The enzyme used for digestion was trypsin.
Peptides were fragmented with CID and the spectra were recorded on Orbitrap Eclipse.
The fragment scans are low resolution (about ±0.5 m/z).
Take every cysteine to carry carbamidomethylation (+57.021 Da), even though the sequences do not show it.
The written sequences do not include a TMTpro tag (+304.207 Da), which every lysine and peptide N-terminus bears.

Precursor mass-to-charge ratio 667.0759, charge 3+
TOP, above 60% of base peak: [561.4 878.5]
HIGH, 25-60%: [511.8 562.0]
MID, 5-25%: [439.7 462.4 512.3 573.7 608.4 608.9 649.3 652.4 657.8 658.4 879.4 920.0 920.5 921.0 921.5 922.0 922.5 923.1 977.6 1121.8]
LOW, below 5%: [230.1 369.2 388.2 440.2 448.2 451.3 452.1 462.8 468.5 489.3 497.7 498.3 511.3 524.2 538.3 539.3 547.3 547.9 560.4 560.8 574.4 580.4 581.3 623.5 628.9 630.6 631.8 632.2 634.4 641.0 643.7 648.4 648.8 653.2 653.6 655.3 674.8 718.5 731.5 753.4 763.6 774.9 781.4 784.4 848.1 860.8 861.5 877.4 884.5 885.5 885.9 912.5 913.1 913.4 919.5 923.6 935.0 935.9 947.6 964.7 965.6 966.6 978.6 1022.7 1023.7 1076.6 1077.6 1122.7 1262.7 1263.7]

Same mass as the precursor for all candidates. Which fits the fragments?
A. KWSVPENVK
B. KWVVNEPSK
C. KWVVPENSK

The peptide is KWVVPENSK (C).

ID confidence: confident, 99%
Peak annotations: y1 = 451.3 | y2 = 538.3 | y3 = 652.4 | y5 = 878.5 | y5 2+ = 439.7 | y6 = 977.6 | y8 = 1262.7 | y8 2+ = 631.8 | b2 2+ = 462.4 | b3 2+ = 511.8 | b4 = 1121.8 | b4 2+ = 561.4 | b7 2+ = 731.5 | y5-NH3 = 861.5 | y1 13C = 452.1 | y2 13C = 539.3 | y3 13C = 653.2 | y5 13C = 879.4 | y6 13C = 978.6 | b4 13C = 1122.7 | y8 13C = 1263.7